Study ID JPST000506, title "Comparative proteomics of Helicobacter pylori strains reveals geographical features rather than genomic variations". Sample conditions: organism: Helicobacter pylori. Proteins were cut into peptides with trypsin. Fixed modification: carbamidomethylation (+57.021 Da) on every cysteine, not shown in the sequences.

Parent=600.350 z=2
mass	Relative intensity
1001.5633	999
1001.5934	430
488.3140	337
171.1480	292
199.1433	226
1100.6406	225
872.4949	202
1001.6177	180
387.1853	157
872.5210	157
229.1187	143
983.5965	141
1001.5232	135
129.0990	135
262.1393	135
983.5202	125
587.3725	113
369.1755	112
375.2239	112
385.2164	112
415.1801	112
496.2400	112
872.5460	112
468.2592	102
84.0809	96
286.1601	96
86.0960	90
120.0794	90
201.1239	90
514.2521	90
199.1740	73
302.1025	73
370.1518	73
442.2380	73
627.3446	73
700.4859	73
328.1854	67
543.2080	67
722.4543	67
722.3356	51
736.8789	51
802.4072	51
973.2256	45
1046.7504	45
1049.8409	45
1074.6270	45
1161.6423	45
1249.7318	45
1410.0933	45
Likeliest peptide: VVEGDIVLLDK
Probability correct: 99%
Not ruled out: nothing close
Modifications: none; Calculated monoisotopic mass: 1198.6809 Da; Bond coverage: 7 of 10; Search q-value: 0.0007; Protein match: Large ribosomal subunit protein bL21 (rplU, P56046); Position in protein: 15-25; Species: Helicobacter pylori; Measured neutral mass: 1198.685 Da; Order taken from the database: G4-I6, D10-K11
Annotation: Imm-K-NH3 (84.0809) | Imm-L/I (86.0960) | a2 (171.1480) | b2 (199.1433) | internal-VE-CO (201.1239) | internal-VE (229.1187) | y2 (262.1393) | b3 (328.1854) | y3 (375.2239) | internal-EGDI (415.1801) | y4 (488.3140) | y5 (587.3725) | y8 (872.5210) | y9 (1001.5633) | y10 (1100.6406)